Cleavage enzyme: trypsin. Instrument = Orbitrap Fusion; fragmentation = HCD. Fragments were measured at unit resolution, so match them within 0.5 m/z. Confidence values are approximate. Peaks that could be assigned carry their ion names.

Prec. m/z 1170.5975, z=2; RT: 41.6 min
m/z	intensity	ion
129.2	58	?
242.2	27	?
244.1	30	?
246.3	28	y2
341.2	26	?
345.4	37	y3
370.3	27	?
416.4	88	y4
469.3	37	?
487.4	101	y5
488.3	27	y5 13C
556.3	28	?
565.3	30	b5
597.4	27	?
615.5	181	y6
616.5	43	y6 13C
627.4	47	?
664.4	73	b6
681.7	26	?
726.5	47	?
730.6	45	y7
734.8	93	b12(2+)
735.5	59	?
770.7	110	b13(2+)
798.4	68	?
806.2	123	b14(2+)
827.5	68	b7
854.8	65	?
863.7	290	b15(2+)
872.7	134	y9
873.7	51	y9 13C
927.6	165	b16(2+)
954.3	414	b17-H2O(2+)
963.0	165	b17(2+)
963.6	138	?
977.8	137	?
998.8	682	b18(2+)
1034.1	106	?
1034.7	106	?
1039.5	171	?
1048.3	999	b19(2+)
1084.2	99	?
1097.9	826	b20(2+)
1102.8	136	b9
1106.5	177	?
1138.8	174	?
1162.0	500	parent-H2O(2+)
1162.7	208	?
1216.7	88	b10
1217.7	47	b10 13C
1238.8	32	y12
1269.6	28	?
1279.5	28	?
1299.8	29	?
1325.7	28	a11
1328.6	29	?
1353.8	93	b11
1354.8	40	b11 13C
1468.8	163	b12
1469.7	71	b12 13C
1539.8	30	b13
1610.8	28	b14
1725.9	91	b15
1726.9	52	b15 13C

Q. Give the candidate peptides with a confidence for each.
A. RGFGFVYFQNHDAADKAAVVK
Posterior probability: 0.99

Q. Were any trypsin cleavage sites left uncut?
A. 2, after R1 and K16.

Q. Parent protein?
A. Heterogeneous nuclear ribonucleoprotein A0 (HNRNPA0, Q13151), residues 139 to 159.

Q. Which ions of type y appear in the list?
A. y2, y3, y4, y5, y6, y7, y9 and y12.

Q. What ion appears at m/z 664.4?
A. It is b6 at m/z 664.4: the first 6 residues (RGFGFV), charge 1+.